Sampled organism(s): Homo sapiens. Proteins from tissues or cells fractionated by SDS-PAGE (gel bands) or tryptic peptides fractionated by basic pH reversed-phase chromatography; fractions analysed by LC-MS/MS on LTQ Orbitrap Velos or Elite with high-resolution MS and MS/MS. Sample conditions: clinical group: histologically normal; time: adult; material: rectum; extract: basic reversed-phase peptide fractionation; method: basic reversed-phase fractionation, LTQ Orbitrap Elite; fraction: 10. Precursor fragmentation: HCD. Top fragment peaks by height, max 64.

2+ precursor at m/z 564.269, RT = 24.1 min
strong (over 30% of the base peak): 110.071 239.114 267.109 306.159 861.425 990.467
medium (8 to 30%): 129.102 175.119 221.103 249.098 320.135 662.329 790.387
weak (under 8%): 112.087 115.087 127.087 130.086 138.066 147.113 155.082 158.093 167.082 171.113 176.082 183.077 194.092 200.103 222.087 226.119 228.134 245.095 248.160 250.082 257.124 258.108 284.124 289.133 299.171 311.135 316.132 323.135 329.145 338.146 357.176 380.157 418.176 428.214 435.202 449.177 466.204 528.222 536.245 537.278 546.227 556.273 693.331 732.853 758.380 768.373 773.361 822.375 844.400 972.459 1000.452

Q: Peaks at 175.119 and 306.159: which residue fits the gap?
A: Gap: 131.040 | Match: methionine (M) | Residue mass: 131.040

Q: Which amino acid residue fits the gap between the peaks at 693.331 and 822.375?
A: For a gap of 129.044, the match is glutamate (E), with residue mass 129.043.

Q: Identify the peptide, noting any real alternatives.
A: HEAQVQEMR (99%)

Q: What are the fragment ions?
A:
175.119,y1
306.159,y2
435.202,y3
662.329,y5
790.387,y6
861.425,y7
990.467,y8
267.109,b2
338.146,b3
466.204,b4
693.331,b6
822.375,b7
158.093,y1-17
289.133,y2-17
418.176,y3-17
773.361,y6-17
844.400,y7-17
972.459,y8-18
249.098,b2-18
320.135,b3-18
449.177,b4-17
239.114,a2
200.103,int AQ
228.134,int QV
258.108,int QE
299.171,int AQV
311.135,int EAQ-18
329.145,int EAQ
357.176,int VQE
428.214,int EAQV
110.071,imm H
112.087,imm R-17

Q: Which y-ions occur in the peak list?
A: y1, y2, y3, y5, y6, y7 and y8.